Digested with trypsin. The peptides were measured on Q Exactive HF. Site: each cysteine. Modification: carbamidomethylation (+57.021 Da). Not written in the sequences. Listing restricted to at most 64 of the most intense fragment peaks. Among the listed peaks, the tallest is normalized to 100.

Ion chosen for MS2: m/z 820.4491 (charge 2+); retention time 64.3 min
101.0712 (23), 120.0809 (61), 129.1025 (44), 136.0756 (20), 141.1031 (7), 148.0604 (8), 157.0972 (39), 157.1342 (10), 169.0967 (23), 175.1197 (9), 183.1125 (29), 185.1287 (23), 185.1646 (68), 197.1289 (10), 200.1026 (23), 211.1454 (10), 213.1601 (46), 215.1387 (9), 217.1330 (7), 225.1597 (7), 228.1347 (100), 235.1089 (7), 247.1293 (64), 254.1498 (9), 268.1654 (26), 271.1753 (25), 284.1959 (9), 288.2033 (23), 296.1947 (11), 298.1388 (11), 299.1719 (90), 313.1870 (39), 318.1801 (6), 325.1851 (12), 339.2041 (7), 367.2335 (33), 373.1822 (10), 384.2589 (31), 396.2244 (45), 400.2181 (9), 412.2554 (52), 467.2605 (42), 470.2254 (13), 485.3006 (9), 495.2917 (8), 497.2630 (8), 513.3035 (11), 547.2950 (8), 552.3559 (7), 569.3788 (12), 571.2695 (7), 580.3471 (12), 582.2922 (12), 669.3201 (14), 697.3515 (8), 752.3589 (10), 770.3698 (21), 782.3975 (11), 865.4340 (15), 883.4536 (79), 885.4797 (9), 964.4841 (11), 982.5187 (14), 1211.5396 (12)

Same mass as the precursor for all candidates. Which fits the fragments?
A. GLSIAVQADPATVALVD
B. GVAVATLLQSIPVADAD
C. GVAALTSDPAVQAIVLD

Pick C, GVAALTSDPAVQAIVLD. The number of matched b and y ions is 0 for A, 2 for B and 8 for C.

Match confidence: firm
Peak labels:
mz,ion
101.0712,imm. Q
129.1025,a2
157.0972,b2
228.1347,b3
247.1293,y2
268.1654,internal-PAV
271.1753,a4
284.1959,internal-AIV
299.1719,b4
313.1870,internal-QAI
384.2589,a5
396.2244,internal-PAVQ
412.2554,b5
467.2605,internal-PAVQA
495.2917,b6-H2O
513.3035,b6
580.3471,internal-PAVQAI
697.3515,b8-H2O
883.4536,b10
982.5187,b11